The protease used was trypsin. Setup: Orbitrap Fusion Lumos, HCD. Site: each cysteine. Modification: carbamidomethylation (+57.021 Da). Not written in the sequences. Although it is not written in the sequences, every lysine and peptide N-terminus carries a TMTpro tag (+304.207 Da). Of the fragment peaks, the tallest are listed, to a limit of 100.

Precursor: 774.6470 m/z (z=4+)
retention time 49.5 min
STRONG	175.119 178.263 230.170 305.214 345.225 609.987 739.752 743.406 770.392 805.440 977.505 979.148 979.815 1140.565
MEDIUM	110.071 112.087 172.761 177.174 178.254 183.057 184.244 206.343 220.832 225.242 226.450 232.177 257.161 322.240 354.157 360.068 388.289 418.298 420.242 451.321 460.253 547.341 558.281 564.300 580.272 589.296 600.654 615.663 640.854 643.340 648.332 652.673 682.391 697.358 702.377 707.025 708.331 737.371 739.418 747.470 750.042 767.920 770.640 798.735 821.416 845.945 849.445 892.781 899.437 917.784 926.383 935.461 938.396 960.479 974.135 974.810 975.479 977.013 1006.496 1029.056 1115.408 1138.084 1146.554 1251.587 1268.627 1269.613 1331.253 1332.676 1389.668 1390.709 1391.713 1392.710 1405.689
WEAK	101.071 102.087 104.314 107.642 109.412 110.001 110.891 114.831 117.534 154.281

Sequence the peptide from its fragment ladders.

With m/z 774.6470 and charge 4+, the precursor has a neutral mass of 3094.559 Da.

y series, read from the C-terminus, starting from water plus a proton (19.018):
y1 175.119: +156.101 = R
y3 345.225: +170.106 = a mass that would fit A + V, or G + L/I
y4 460.253: +115.028 = D
y5 589.296: +129.043 = E
y6 702.377: +113.081 = L/I
y7 849.445: +147.068 = F
y8 977.505: +128.060 = Q
y9 1140.565: +163.060 = Y
y10 1268.627: +128.062 = Q
y11 1405.689: +137.062 = H
MH+ exceeds the last y ion by 1689.88, corresponding to a gap, left open

Here is the b series, read from the N-terminus and starting from a proton (1.007):
b1 420.242: +419.235 = D with the terminal +304.21
b2 580.272: +160.030 = C(+57.02)
b3 708.331: +128.059 = Q
b4 821.416: +113.085 = L/I
b5 935.461: +114.045 = N
b6 1006.496: +71.035 = A

From b 1006.496, y 1405.689 and the neutral mass: 684.39 = a gap, left open

That gives DCQLNA[684.39 Da]HQYQFLED[170.106 Da]R; these steps do not settle the rest. L stands for leucine or isoleucine, which have the same mass.

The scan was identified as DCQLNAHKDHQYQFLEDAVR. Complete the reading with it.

684.39 Da is HK[+304.2071]D, whose residues add up to 684.388.
170.106 Da is AV, whose residues add up to 170.106.
Total: 3094.554 Da calculated, 3094.559 Da from the precursor.

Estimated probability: 0.99
Assigned peaks:
  345.225 y3+
  1140.565 y9+
  175.119 y1+
  609.987 b10+++
  977.505 y8+
  770.392 precursor-NH3++++
  305.214 intact tag
  420.242 b1+
  564.300 b9+++
  708.331 b3+
  1006.496 b6+
  1405.689 y11+
  1268.627 y10+
  917.784 b17+++
  770.640 precursor-NH3++++ 13C
  110.071 immonium H
  849.445 y7+
  652.673 b11+++
  935.461 b5+
  798.735 b14+++
  702.377 y6+
  460.253 y4+
  960.479 y8-NH3+
  1138.084 y16++
  845.945 b9++
  589.296 y5+
  697.358 y14+++
  977.013 y13++
  821.416 b4+
  580.272 b2+
  257.161 y2-NH3+
  892.781 y19+++
  112.087 immonium R-NH3
  707.025 b12+++
  101.071 immonium Q